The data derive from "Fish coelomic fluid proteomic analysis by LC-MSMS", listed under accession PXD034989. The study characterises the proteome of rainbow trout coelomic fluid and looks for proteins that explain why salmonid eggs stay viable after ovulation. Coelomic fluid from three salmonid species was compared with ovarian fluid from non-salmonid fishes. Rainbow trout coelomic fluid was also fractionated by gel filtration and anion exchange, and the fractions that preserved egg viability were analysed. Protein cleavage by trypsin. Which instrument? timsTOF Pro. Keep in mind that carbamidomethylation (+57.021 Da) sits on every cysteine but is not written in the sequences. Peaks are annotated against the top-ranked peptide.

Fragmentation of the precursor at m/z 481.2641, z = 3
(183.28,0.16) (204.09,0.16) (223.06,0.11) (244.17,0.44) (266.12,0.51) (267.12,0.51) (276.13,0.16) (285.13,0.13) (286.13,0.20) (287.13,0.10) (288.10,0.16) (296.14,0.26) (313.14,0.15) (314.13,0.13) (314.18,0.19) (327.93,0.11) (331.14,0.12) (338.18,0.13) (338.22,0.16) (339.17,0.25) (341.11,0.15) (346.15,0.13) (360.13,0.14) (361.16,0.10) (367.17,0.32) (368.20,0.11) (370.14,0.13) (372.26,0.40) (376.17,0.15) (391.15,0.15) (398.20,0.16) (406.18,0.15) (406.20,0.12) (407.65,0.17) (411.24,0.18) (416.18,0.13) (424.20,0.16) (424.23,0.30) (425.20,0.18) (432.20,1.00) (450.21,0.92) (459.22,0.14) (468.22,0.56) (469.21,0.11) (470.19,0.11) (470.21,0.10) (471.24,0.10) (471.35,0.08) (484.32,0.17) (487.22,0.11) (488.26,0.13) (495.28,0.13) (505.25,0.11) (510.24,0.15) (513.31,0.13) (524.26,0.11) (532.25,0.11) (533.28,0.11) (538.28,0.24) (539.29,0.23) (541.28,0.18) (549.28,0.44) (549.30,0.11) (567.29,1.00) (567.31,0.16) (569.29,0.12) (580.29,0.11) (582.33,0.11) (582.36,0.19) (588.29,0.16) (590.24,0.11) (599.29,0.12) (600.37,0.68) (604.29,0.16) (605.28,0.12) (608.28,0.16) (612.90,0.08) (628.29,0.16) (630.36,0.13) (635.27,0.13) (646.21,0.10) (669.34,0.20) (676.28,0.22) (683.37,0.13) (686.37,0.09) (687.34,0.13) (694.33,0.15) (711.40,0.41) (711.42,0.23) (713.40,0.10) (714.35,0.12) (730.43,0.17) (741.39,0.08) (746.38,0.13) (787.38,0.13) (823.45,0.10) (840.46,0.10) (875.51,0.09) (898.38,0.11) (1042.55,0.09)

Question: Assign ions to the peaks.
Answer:
mz,ion
244.17,y2
372.26,y3
600.37,y5
875.51,y7
266.12,b2
367.17,b3
468.22,b4
567.29,b5
714.35,b6
582.36,y5-H2O
711.40,y6-NH3
450.21,b4-H2O
549.28,b5-H2O
539.29,a5

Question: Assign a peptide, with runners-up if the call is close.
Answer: HQTTVFQEVKPK
Confidence: firm, 99%

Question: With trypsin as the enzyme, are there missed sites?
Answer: Missed sites: 0.

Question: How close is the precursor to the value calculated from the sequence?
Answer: Error -1.4 ppm vs. calculated m/z 481.2648.